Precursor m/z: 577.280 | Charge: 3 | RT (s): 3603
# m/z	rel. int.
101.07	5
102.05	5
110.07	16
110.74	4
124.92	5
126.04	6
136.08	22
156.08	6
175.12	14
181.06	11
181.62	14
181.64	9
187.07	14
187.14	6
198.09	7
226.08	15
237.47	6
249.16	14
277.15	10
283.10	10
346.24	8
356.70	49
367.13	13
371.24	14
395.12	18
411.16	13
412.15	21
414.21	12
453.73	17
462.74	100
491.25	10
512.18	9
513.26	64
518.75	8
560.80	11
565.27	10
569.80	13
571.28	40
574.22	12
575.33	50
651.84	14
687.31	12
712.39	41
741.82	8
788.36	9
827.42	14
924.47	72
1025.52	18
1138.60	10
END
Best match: QNGEYLTPDHGFPVR
How sure: 99%
Could also be: none
Modifications: none
Molecular formula: C77H112N22O24
Backbone bonds with an ion: 8 of 14
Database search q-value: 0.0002
Measured neutral mass: 1728.818 Da
Order not shown by the fragments: Q1-Y5, G11-F12, P13-V14
Peaks accounted for: 175.12 (y1), 371.24 (y3), 575.33 (y5), 712.39 (y6), 356.70 (y6^2), 827.42 (y7), 414.21 (y7^2), 924.47 (y8), 462.74 (y8^2), 1025.52 (y9), 513.26 (y9^2), 1138.60 (y10), 569.80 (y10^2), 453.73 (y8-18^2), 560.80 (y10-18^2), 226.08 (b2-17), 283.10 (b3-17), 411.16 (b4-18), 412.15 (b4-17), 574.22 (b5-18), 687.31 (b6-18), 788.36 (b7-18), 101.07 (a1), 571.28 (parent-18^3), 187.07 (internal GE), 249.16 (internal YL-28), 277.15 (internal YL), 102.05 (immonium E), 110.07 (immonium H), 136.08 (immonium Y)

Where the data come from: Species of origin: Arabidopsis thaliana. The sample: genotype: DCS2 overexpression (YFP tag); treatment: immunoprecipitation bait DCS2 (YFP tag). The digesting enzyme was trypsin. Fragment spectra were generated by HCD and measured on Orbitrap Fusion.